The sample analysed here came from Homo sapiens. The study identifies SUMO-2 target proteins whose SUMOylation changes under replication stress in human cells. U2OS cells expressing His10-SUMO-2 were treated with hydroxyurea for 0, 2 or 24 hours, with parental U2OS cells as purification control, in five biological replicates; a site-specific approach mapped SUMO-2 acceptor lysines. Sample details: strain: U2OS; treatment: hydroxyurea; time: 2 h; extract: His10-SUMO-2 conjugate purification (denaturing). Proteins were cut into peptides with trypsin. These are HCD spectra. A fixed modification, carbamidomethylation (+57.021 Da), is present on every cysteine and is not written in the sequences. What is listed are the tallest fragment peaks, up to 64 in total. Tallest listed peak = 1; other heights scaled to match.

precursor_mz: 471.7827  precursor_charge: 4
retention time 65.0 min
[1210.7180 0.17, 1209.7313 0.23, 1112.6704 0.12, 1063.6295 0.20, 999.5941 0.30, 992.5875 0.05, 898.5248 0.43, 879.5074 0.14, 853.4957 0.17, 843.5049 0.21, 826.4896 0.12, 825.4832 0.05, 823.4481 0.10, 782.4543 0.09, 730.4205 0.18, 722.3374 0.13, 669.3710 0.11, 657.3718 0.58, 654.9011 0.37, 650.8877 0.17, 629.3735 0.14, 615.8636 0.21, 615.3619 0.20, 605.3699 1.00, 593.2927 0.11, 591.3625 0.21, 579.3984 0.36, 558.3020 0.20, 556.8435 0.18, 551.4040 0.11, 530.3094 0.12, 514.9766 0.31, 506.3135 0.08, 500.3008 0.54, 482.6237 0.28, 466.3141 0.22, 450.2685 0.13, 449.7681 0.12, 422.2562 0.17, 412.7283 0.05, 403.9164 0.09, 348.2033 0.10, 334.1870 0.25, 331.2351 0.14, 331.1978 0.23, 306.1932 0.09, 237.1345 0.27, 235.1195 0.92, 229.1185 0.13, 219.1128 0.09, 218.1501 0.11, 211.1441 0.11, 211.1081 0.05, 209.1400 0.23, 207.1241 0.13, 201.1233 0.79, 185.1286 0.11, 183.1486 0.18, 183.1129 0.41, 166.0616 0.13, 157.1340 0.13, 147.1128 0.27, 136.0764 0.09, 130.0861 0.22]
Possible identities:
#1 EVLPHVPLGVIQRDLAK (confident)
PTMs: none; Mass error: +1.3 ppm; Taxon: Homo sapiens; Residues whose order the peaks leave open: E1-V2, G9-V10, Q12-D14
Annotated peaks:
[1210.7180 0.17 unknown, 1209.7313 0.23 y11+, 1112.6704 0.12 y10+, 1063.6295 0.20 unknown, 999.5941 0.30 y9+, 992.5875 0.05 unknown, 898.5248 0.43 unknown, 879.5074 0.14 unknown, 853.4957 0.17 unknown, 843.5049 0.21 y7+, 826.4896 0.12 unknown, 825.4832 0.05 unknown, 823.4481 0.10 unknown, 782.4543 0.09 unknown, 730.4205 0.18 y6+, 722.3374 0.13 unknown, 669.3710 0.11 unknown, 657.3718 0.58 b6-H2O+, 654.9011 0.37 y12++, 650.8877 0.17 unknown, 629.3735 0.14 unknown, 615.8636 0.21 unknown, 615.3619 0.20 unknown, 605.3699 1.00 y11++, 593.2927 0.11 unknown, 591.3625 0.21 unknown, 579.3984 0.36 unknown, 558.3020 0.20 b5-H2O+, 556.8435 0.18 y10++, 551.4040 0.11 unknown, 530.3094 0.12 unknown, 514.9766 0.31 y14+++, 506.3135 0.08 unknown, 500.3008 0.54 y9++, 482.6237 0.28 y13+++, 466.3141 0.22 unknown, 450.2685 0.13 unknown, 449.7681 0.12 unknown, 422.2562 0.17 y7++, 412.7283 0.05 unknown, 403.9164 0.09 y11+++, 348.2033 0.10 internal LPH, 334.1870 0.25 internal PHV, 331.2351 0.14 y3+, 331.1978 0.23 unknown, 306.1932 0.09 unknown, 237.1345 0.27 internal HV, 235.1195 0.92 internal PH, 229.1185 0.13 b2+, 219.1128 0.09 unknown, 218.1501 0.11 y2+, 211.1441 0.11 internal LP, 211.1081 0.05 b2-H2O+, 209.1400 0.23 internal HV-CO, 207.1241 0.13 internal PH-CO, 201.1233 0.79 a2+, 185.1286 0.11 internal LA, 183.1486 0.18 internal LP-CO, 183.1129 0.41 unknown, 166.0616 0.13 unknown, 157.1340 0.13 internal LA-CO, 147.1128 0.27 y1+, 136.0764 0.09 unknown, 130.0861 0.22 y1-NH3+]